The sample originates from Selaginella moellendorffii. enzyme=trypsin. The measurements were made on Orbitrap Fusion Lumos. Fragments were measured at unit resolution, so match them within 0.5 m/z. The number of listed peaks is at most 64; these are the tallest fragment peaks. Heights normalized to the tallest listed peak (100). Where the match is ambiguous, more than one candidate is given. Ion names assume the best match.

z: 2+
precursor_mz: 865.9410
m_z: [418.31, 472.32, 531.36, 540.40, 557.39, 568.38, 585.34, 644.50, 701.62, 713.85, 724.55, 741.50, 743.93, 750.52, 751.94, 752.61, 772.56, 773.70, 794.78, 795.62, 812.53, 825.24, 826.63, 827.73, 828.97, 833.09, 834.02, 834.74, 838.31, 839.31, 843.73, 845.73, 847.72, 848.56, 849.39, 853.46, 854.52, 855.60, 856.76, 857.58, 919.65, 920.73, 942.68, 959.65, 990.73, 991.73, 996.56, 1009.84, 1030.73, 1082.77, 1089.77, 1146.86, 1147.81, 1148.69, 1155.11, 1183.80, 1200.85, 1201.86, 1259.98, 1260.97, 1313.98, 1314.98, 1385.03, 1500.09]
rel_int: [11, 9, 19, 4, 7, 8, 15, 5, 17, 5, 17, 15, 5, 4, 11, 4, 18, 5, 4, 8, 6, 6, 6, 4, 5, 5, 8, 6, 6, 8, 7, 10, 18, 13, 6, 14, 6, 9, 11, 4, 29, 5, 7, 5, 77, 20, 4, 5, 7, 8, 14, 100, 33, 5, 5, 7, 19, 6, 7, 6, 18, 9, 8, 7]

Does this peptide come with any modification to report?
Yes, this peptide carries oxidation on M9.

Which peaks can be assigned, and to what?
1146.86: y12, 990.73: y10, 1147.81: y12 isotope, 919.65: y9, 991.73: y10 isotope, 531.36: y5, 1200.85: b12, 1313.98: b13, 772.56: y8, 724.55: b7-NH3, 701.62: y7, 741.50: b7, 585.34: b5, 1089.77: y11, 751.94: y15^2+, 418.31: y4, 472.32: b4, 1314.98: b13 isotope, 795.62: b8-NH3, 568.38: b5-NH3, 1385.03: b14, 1030.73: b10, 942.68: b9-NH3, 1259.98: y13, 1183.80: b12-NH3, 557.39: a5, 1500.09: b15, 1260.97: y13 isotope, 1201.86: b12 isotope, 812.53: b8, 773.70: y8 isotope, 959.65: b9, 644.50: y6, 920.73: y9 isotope

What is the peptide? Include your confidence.
IDENIGVAM(+15.99)AGIIADGR
P(correct): 99%
Next best: none

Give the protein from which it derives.
Proteasome subunit alpha type (SELMODRAFT_158876, D8SW69), residues 66 to 82.

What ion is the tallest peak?
The peak at m/z 1146.86 is the ion y12, which here means the last 12 residues (GVAMAGIIADGR), charge 1+.